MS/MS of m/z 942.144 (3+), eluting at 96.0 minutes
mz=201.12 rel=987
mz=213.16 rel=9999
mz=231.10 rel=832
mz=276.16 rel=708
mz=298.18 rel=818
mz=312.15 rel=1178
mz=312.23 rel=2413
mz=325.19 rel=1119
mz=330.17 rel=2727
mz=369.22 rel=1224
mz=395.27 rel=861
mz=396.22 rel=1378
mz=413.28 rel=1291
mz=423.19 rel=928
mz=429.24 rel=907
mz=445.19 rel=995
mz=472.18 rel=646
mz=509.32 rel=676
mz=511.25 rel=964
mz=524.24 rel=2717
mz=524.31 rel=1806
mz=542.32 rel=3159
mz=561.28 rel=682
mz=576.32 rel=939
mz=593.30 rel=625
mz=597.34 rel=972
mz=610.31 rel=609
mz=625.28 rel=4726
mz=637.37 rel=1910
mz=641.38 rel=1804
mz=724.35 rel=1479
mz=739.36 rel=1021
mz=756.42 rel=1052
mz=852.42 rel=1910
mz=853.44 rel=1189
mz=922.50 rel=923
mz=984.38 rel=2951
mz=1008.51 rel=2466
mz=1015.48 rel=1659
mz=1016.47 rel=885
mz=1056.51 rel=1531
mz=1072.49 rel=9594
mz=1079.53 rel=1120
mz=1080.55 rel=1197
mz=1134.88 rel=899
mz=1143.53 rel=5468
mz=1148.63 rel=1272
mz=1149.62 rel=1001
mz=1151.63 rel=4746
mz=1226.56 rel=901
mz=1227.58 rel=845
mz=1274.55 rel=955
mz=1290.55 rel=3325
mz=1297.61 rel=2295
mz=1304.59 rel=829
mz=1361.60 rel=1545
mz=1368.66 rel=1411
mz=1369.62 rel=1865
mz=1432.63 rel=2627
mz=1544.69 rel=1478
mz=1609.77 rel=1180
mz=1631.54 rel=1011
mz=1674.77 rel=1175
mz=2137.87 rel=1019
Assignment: VIVTEVDPINALQAAM(ox)AGYQVTTM(ox)EK, 99%
Calculated monoisotopic mass: 2823.4034 Da; Share of listed intensity explained: 68%; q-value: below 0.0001; Source protein: Adenosylhomocysteinase (SMACR_03032, A0A8S8ZTV9); Residues: 242-267
Annotation: 213.16: b2; 1072.49: y9; 1143.53: y10; 1151.63: b11; 625.28: y5; 1290.55: y11; 542.32: b5; 330.17: internal-VTE; 524.24: y4; 1432.63: y13; 312.23: b3; 1297.61: y24-H2O^2; 637.37: internal-PINALQ; 852.42: y7; 524.31: b5-H2O; 641.38: b6; 1015.48: y8; 1361.60: y12; 724.35: y6; 396.22: internal-PINA; 413.28: b4; 312.15: internal-VDP; 325.19: internal-PIN; 756.42: b7; 445.19: internal-TEVD; 423.19: y3; 429.24: internal-VTEV; 1226.56: y11-CH4SO; 395.27: b4-H2O; 231.10: internal-TE; 276.16: y2; 561.28: y5-CH4SO

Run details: The sample comes from Sordaria macrospora. Sample conditions: strain: R19027 (wild type); genotype: wild type; genome: PRJNA391581; material: mycelium; time: 7 days; medium: BMM liquid medium; method: trypsin digestion, pH 8. The protease here was trypsin.